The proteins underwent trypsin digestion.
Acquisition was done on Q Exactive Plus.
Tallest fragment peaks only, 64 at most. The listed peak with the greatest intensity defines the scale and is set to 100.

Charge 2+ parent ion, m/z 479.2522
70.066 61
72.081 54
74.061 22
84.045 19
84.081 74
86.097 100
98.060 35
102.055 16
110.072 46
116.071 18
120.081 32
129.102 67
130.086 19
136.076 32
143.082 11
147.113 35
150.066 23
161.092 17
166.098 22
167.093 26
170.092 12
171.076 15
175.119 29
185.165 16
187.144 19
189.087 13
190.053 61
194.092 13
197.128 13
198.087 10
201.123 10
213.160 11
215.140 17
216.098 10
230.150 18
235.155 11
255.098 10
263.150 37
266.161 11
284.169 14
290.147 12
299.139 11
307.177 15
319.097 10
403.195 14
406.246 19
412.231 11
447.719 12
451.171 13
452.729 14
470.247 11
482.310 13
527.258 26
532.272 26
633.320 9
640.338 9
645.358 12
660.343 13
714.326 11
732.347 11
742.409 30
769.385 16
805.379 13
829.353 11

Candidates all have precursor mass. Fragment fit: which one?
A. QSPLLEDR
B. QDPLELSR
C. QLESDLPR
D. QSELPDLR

A
Matched b and y ions stand at 6 for A, 1 for B, 1 for C and 3 for D.

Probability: 0.98
Assigned peaks: 70.066 -> imm P, 84.045 -> imm E-H2O, 86.097 -> imm L/I, 102.055 -> imm E, 175.119 -> y1, 198.087 -> b2-H2O, 216.098 -> b2, 290.147 -> y2, 470.247 -> precursor-H2O^2, 532.272 -> y4, 645.358 -> y5, 742.409 -> y6